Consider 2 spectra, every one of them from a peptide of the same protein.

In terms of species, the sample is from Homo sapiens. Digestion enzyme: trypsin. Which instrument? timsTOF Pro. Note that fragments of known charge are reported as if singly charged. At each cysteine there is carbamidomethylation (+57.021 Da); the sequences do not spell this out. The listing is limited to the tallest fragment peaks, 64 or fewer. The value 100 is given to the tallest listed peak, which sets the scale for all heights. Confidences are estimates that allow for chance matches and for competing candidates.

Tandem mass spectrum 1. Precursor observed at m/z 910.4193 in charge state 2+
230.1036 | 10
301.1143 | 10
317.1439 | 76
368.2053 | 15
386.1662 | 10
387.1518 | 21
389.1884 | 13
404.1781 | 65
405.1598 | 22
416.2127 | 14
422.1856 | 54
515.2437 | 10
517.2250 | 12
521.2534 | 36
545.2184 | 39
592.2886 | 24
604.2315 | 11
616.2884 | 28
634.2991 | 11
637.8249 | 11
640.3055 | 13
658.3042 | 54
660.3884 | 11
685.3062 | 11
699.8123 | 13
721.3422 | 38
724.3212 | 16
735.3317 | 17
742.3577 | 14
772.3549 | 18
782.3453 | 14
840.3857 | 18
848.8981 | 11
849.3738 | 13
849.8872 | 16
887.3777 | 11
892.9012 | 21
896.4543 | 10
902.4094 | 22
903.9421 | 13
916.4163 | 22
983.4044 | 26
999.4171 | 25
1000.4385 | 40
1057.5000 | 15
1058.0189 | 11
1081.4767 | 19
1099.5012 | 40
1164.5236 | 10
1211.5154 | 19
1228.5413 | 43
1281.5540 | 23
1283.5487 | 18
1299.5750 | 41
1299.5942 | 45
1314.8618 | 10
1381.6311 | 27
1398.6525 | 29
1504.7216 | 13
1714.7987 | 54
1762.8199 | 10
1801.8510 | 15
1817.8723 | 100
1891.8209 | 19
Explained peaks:
422.1856: y4
521.2534: y5 +V
592.2886: y6 +A
721.3422: y7 +E
545.2184: b5
658.3042: b6 +L
772.3549: b7 +N
1000.4385: b9 +NN
1099.5012: b10 +V
1228.5413: b11 +E
1299.5750: b12 +A
1398.6525: b13 +V
1714.7987: b16 +SQT
317.1439: y3-H2O
404.1781: y4-H2O
405.1598: y4-NH3
640.3055: b6-H2O
983.4044: b9-NH3
1081.4767: b10-H2O
1211.5154: b11-NH3
1281.5540: b12-H2O
1381.6311: b13-NH3
517.2250: a5
416.2127: internal VSQT
Best candidate: NSVDELNNNVEAVSQTS (very strong, 99%)

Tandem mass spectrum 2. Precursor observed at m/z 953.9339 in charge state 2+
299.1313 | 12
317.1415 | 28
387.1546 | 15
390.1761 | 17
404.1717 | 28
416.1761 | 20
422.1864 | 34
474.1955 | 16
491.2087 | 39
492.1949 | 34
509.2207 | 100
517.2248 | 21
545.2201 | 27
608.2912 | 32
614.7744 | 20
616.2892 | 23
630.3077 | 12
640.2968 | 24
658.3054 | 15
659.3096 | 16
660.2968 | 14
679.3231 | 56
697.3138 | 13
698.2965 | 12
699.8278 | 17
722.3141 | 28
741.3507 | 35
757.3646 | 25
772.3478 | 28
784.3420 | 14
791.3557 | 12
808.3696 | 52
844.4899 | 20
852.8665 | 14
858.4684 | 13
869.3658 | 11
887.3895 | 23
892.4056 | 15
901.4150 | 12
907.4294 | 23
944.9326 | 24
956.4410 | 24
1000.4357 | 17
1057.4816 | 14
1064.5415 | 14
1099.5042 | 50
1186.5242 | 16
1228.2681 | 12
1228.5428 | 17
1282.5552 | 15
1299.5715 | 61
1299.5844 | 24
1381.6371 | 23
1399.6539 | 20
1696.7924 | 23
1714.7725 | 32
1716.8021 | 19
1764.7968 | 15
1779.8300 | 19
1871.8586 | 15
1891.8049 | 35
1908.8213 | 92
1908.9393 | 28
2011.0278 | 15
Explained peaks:
422.1864: y4
509.2207: y5 +S
608.2912: y6 +V
679.3231: y7 +A
808.3696: y8 +E
907.4294: y9 +V
416.1761: b4
545.2201: b5 +E
658.3054: b6 +L
772.3478: b7 +N
1000.4357: b9 +NN
1099.5042: b10 +V
1228.5428: b11 +E
1299.5844: b12 +A
1714.7725: b16
491.2087: y5-H2O
492.1949: y5-NH3
640.2968: b6-H2O
869.3658: b8-NH3
1282.5552: b12-NH3
1381.6371: b13-NH3
1696.7924: b16-H2O
517.2248: a5
630.3077: a6
944.9326: precursor-H2O++
Best candidate: NSVDELNNNVEAVSQTSS (very strong, 99%)

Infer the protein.
Fibrinogen beta chain (FGB, P02675).

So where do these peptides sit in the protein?
NSVDELNNNVEAVSQTS (125-141), NSVDELNNNVEAVSQTSS (125-142).

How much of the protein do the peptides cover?
18 of 491 residues (4%).